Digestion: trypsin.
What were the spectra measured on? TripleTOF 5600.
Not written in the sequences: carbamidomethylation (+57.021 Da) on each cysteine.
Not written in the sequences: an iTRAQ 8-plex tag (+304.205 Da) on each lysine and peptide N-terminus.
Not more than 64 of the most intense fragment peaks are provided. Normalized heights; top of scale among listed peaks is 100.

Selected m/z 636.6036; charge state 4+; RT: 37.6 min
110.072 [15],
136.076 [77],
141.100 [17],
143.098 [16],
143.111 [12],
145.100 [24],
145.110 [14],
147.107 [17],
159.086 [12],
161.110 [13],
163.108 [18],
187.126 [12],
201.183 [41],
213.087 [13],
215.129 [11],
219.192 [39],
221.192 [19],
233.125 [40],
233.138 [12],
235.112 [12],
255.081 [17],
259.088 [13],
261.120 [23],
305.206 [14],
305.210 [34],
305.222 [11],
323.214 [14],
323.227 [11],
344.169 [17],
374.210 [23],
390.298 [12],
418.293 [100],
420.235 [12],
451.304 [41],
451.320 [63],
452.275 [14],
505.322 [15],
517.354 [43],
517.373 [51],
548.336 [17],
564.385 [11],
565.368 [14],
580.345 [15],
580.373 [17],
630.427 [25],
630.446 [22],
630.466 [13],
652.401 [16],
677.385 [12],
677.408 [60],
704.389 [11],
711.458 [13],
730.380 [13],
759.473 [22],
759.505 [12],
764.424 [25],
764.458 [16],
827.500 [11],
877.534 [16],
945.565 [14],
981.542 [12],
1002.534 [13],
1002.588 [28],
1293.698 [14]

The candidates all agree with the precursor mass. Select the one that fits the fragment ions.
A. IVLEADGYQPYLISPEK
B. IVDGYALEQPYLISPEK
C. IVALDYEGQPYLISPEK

Selected: A, IVLEADGYQPYLISPEK. Tally of matched b and y ions: 11 for A, 7 for B and 7 for C.

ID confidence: very high, 99%
Assigned peaks:
| m/z | ion |
|---|---|
| 418.293 | b1 |
| 136.076 | Imm-Y |
| 451.320 | y1 |
| 677.408 | y3 |
| 517.373 | b2 |
| 1002.588 | b7 |
| 374.210 | y4-NH3^2 |
| 630.446 | b3 |
| 764.458 | y4 |
| 877.534 | y5 |
| 1293.698 | b9 |
| 945.565 | b6 |
| 759.505 | b4 |
| 390.298 | a1 |